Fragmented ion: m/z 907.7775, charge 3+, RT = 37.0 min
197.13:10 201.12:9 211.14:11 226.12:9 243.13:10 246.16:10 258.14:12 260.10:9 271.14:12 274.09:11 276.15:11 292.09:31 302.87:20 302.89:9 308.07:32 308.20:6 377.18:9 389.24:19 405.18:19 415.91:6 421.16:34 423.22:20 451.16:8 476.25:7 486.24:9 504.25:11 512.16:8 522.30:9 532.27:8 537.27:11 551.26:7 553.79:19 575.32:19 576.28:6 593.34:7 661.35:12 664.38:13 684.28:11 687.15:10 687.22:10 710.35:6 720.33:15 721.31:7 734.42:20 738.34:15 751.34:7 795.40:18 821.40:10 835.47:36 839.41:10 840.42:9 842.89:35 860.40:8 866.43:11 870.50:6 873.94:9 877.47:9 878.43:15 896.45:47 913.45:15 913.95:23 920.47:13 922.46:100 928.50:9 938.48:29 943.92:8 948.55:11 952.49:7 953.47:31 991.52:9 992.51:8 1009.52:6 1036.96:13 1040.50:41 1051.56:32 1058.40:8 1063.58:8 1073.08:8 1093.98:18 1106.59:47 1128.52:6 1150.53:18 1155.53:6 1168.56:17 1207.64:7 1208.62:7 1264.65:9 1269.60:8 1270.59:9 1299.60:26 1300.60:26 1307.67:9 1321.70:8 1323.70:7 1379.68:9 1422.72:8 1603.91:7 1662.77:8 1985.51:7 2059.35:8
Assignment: GSM[Oxidation]LVSWTPPLDNGGSPITGYWLEK
Certainty: almost certain
PTMs: oxidation on M3 | Elemental formula: C124H185N29O38S | Mass error: -1.8 ppm | Intensity explained: 36% | Cleavages seen: 13 of 24 | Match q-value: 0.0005 | Protein match: Titin (Ttn, A2ASS6) | Position in protein: 17402-17426 | Protein's organism: Mus musculus
Peak annotations: 258.14 y2-H2O | 274.09 b3-H2O | 276.15 y2 | 292.09 b3 | 308.20 int. PPL | 377.18 a4 | 389.24 y3 | 405.18 b4 | 423.22 int. PPLD | 476.25 a5 | 486.24 b5-H2O | 504.25 b5 | 532.27 int. PITGY | 537.27 int. PPLDN | 553.79 y9 2+ | 575.32 y4 | 795.40 y6 | 860.40 b8-H2O | 873.94 y16 2+ | 896.45 y7 | 913.45 y17-H2O 2+ | 913.95 y17-NH3 2+ | 922.46 y17 2+ | 991.52 y8-H2O | 992.51 y8-NH3 | 1009.52 y8 | 1106.59 y9 | 1307.67 y12

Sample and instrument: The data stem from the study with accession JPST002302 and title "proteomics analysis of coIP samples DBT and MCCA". Origin (species): Mus musculus. Recorded for this sample: genotype: wild type; treatment: anti-MCCA antibody pull-down. The proteins had been digested by trypsin. Acquisition: HCD on Q Exactive.